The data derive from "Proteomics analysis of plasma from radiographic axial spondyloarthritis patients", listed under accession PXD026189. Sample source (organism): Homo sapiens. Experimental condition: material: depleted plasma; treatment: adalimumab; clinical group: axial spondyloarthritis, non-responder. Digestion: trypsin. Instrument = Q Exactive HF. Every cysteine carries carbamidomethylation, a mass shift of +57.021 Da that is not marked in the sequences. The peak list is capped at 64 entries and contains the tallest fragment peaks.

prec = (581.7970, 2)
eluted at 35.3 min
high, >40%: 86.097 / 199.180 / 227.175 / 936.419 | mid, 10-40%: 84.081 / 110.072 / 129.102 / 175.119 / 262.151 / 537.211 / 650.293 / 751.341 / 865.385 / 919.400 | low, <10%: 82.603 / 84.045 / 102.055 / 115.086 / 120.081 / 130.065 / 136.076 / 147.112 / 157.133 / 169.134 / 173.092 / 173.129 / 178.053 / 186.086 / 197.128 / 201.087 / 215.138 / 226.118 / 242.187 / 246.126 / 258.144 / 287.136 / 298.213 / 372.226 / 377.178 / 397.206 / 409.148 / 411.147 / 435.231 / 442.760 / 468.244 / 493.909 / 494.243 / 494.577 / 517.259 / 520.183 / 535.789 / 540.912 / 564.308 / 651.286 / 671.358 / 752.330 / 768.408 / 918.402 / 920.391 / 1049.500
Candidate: LIANTLCN[Deamidated]SR
ID confidence: confident, 99%
Calculated mass: 1161.5812 Da; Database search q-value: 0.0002; Protein: Factor VII-activating protease (HABP2, Q14520); Organism: Homo sapiens; Neutral mass: 1161.579 Da
Fragment matches:
86.097,Imm-L/I
199.180,a(2)
936.419,y(8)
227.175,b(2)
262.151,y(2)
865.385,y(7)
650.293,y(5)
175.119,y(1)
751.341,y(6)
537.211,y(4)
919.400,y(8)-NH3
918.402,y(8)-H2O
298.213,b(3)
1049.500,y(9)
186.086,int. AN
377.178,y(3)
215.138,int. TL
287.136,int. ANT
768.408,b(7)-H2O
520.183,y(4)-NH3
197.128,int. TL-H2O